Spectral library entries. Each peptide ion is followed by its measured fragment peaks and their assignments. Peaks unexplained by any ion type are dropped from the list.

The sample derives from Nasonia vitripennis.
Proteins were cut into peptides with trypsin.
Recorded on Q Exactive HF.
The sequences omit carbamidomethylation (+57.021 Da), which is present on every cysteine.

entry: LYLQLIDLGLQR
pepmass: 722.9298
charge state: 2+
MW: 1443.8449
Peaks
peak(101.07, 0.123)(immonium Q) peak(136.08, 0.561)(immonium Y) peak(171.11, 0.086)(int LG) peak(175.12, 0.179)(y1) peak(242.15, 0.461)(int LQ)
peak(249.16, 0.966)(a2) peak(277.15, 1.000)(b2) peak(303.18, 0.073)(y2) peak(355.23, 0.199)(int LQL) peak(390.24, 0.205)(b3)
peak(405.21, 0.158)(int YLQ) peak(473.28, 0.363)(y4) peak(518.29, 0.153)(b4) peak(519.30, 0.145)(y9-H2O++) peak(586.37, 0.604)(y5)
peak(631.38, 0.094)(b5) peak(666.38, 0.334)(y11++) peak(701.39, 0.663)(y6) peak(814.48, 0.816)(y7) peak(927.56, 0.864)(y8)
peak(1037.61, 0.066)(y9-H2O) peak(1038.59, 0.205)(y9-NH3) peak(1055.62, 0.482)(y9) peak(1168.71, 0.389)(y10)
Reliability: 99%

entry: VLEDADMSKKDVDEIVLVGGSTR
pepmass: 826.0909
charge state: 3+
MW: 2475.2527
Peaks
peak(175.12, 0.070)(y1) peak(185.16, 0.746)(a2) peak(213.16, 0.508)(b2) peak(243.13, 0.065)(int LE) peak(358.16, 0.095)(int LED)
peak(420.22, 0.153)(y4) peak(457.23, 0.127)(b4) peak(477.24, 0.961)(y5) peak(576.31, 0.909)(y6) peak(643.29, 0.109)(b6)
peak(689.39, 1.000)(y7) peak(723.84, 0.102)(b13++) peak(788.47, 0.820)(y8) peak(844.91, 0.191)(b15++) peak(894.44, 0.103)(b16++)
peak(901.56, 0.177)(y9) peak(917.48, 0.086)(y17++) peak(950.98, 0.073)(b17++) peak(974.99, 0.090)(y18++) peak(1010.51, 0.063)(y19++)
peak(1011.02, 0.114)(y19++ M+1) peak(1030.59, 0.158)(y10) peak(1068.03, 0.175)(y20++) peak(1123.55, 0.093)(y21-H2O++) peak(1132.56, 0.305)(y21++)
peak(1145.61, 0.156)(y11) peak(1232.58, 0.084)(b11) peak(1331.65, 0.072)(b12) peak(1359.70, 0.082)(y13) peak(1446.66, 0.069)(b13)
peak(1575.73, 0.087)(b14)
Reliability: 99%

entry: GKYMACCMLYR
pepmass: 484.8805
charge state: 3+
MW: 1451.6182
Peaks
peak(104.05, 0.137)(immonium M) peak(133.04, 0.420)(immonium C(cam)) peak(136.08, 0.690)(immonium Y) peak(158.09, 0.077)(y1-NH3) peak(175.12, 0.502)(y1)
peak(186.12, 0.126)(b2) peak(321.15, 0.124)(y2-NH3) peak(338.18, 0.384)(y2) peak(451.27, 1.000)(y3) peak(480.23, 0.081)(b4)
peak(551.26, 0.096)(b5) peak(582.31, 0.538)(y4) peak(711.29, 0.111)(b6) peak(742.34, 0.449)(y5) peak(902.36, 0.076)(y6)
Reliability: 99%

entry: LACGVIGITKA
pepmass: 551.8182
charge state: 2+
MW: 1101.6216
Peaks
peak(86.10, 1.000)(immonium L/I) peak(133.04, 0.561)(immonium C(cam)) peak(157.13, 0.702)(a2) peak(185.13, 0.420)(b2) peak(218.06, 0.124)(int CG)
peak(218.15, 0.219)(y2) peak(230.15, 0.266)(int TK) peak(254.15, 0.126)(int GIT-H2O) peak(272.16, 0.074)(int GIT) peak(317.13, 0.368)(int CGV)
peak(319.20, 0.273)(y3) peak(327.20, 0.085)(int GVIG) peak(345.16, 0.128)(b3) peak(388.16, 0.085)(int ACGV) peak(459.76, 0.143)(y9++)
peak(489.30, 0.471)(y5) peak(602.39, 0.368)(y6) peak(701.45, 0.086)(y7) peak(758.48, 0.433)(y8) peak(918.50, 0.363)(y9)
peak(989.55, 0.196)(y10)
Reliability: 99%